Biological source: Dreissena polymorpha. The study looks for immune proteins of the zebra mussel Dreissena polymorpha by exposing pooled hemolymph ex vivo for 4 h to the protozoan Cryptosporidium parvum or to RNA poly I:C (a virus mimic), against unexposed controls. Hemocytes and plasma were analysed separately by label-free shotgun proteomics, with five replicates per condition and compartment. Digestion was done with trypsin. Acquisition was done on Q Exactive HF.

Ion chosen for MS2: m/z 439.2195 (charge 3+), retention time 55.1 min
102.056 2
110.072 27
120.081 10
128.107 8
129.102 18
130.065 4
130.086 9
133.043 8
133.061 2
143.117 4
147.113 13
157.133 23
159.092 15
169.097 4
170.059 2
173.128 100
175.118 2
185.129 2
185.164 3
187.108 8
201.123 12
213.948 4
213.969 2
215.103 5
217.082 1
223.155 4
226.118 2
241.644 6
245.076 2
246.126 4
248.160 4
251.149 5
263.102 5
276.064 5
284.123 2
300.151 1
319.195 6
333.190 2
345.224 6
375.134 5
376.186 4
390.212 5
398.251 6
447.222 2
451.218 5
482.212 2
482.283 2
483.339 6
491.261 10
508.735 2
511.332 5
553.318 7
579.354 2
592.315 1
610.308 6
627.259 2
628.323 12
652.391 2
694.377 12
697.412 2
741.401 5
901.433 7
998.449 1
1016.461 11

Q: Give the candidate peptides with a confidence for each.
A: SIVDC[Carbamidomethyl]IHTGWK
Certainty: confident, 99%

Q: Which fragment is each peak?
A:
- a2, 173.128
- imm H, 110.072
- y1-H2O, 129.102
- imm W, 159.092
- y1, 147.113
- y5, 628.323
- b2, 201.123
- y8, 1016.461
- y4, 491.261
- y1-NH3, 130.086
- imm C(cam), 133.043
- int(VD-CO), 187.108
- y7, 901.433
- y5-H2O, 610.308
- int(VDC[Carbamidomethyl]), 375.134
- int(DC[Carbamidomethyl]), 276.064
- int(VD), 215.103
- y6, 741.401
- y3, 390.212
- int(IH), 251.149
- y7 2+, 451.218
- int(IH-CO), 223.155
- y8 2+, 508.735
- int(HTGW), 482.212
- y2, 333.190
- y8-H2O, 998.449

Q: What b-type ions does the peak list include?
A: b2.

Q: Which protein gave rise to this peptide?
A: SRCR domain-containing protein (DPMN_026702, A0A9D4LTW9), residues 122 to 132.

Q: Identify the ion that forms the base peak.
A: That's a2 at m/z 173.128, in other words the first 2 residues (SI), charge 1+, minus CO.

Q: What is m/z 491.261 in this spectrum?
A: m/z 491.261 is due to y4, that is, the last 4 residues (TGWK), charge 1+.